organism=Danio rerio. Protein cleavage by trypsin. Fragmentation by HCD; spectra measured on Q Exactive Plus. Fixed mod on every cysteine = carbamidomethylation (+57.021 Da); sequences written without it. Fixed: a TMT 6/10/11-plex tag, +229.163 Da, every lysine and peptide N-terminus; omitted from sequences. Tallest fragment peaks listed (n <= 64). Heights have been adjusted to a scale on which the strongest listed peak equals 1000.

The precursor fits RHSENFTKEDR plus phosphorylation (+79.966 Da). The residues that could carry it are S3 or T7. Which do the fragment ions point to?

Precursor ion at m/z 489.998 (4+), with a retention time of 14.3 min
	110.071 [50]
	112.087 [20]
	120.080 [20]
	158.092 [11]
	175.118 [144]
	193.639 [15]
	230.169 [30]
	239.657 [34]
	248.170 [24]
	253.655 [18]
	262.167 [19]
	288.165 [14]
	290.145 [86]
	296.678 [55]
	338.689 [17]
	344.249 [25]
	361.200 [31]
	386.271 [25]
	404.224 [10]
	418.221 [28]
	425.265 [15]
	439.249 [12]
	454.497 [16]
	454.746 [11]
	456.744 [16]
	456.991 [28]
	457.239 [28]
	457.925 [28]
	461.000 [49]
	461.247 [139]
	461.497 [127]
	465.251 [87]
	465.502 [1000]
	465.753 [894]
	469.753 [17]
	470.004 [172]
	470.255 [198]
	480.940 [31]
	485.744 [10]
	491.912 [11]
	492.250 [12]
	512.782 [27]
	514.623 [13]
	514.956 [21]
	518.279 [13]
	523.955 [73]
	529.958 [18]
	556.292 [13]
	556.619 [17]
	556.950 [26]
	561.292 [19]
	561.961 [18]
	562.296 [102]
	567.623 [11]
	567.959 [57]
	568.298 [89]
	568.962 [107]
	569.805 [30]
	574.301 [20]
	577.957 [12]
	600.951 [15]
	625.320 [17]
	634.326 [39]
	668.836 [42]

The modification is located at S3, i.e. RHS[Phospho]ENFTKEDR. S3 fits y6++ at 512.782, y7++ at 569.805 and y8++ at 634.326; the alternative, T7, fails to.

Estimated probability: 0.99
Marked peaks:
175.12 y1
290.15 y2
439.25 y5++
512.78 y6++
569.81 y7++
634.33 y8++
386.27 b1
193.64 b1++
262.17 b2++
556.62 b9+++
158.09 y1-NH3
561.29 y7-NH3++
625.32 y8-H2O++
668.84 y9-H3PO4++
253.66 b2-NH3++
296.68 b3-H3PO4++
361.20 b4-H3PO4++
418.22 b5-H3PO4++
465.50 precursor-H3PO4++++
485.74 precursor-NH3++++
110.07 H immonium
112.09 R-NH3 immonium
120.08 F immonium
230.17 tag ion
465.75 precursor-H3PO4++++ 13C
556.95 b9+++ 13C